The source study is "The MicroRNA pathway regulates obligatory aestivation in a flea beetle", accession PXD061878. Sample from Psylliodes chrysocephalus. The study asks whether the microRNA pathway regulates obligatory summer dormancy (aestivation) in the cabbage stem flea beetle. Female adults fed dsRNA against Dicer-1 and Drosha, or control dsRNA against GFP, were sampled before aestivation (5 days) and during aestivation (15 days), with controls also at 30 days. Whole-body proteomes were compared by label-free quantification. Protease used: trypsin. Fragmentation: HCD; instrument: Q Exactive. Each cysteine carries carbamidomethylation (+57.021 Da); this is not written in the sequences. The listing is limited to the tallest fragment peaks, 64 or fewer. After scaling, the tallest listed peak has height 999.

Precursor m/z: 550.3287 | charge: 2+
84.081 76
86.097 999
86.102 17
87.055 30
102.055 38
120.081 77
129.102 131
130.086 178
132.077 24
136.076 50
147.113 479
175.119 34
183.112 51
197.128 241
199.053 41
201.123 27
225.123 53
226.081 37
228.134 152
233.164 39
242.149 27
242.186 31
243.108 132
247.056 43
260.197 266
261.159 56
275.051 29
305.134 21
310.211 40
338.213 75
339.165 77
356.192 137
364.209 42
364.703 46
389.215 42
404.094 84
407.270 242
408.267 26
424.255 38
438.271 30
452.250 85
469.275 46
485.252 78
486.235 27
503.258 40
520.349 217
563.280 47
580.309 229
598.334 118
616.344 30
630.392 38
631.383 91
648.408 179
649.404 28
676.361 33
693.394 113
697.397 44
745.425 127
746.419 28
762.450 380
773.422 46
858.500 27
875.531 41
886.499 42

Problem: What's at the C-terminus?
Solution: Lysine, written K.

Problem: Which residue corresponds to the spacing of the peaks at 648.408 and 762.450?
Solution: With a residue mass of 114.043, asparagine (N) matches the gap of 114.042.

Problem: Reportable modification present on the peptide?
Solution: Modified: yes (cyclisation to pyroglutamate on the N-terminus).

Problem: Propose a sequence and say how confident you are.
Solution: [Gln->pyro-Glu]-QLLNQLFLK
Match confidence: secure

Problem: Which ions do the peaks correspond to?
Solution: 84.081 -> imm. K-NH3 | 86.097 -> imm. L/I | 87.055 -> imm. N | 120.081 -> imm. F | 129.102 -> y1-H2O+ | 130.086 -> y1-NH3+ | 147.113 -> y1+ | 197.128 -> a2+ | 225.123 -> b2+ | 228.134 -> LN internal | 233.164 -> LF-CO internal | 242.149 -> QL internal | 242.186 -> y2-H2O+ | 243.108 -> NQ internal | 260.197 -> y2+ | 261.159 -> LF internal | 310.211 -> a3+ | 356.192 -> LNQ internal | 389.215 -> QLF internal | 424.255 -> a4+ | 438.271 -> y7++ | 452.250 -> b4+ | 469.275 -> LLNQ internal | 503.258 -> NQLF internal | 520.349 -> y4+ | 563.280 -> b5-NH3+ | 580.309 -> b5+ | 631.383 -> y5-NH3+ | 648.408 -> y5+ | 676.361 -> b6-NH3+ | 693.394 -> b6+ | 745.425 -> y6-NH3+ | 762.450 -> y6+ | 858.500 -> y7-NH3+ | 875.531 -> y7+

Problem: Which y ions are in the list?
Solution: y1, y2, y4, y5, y6 and y7.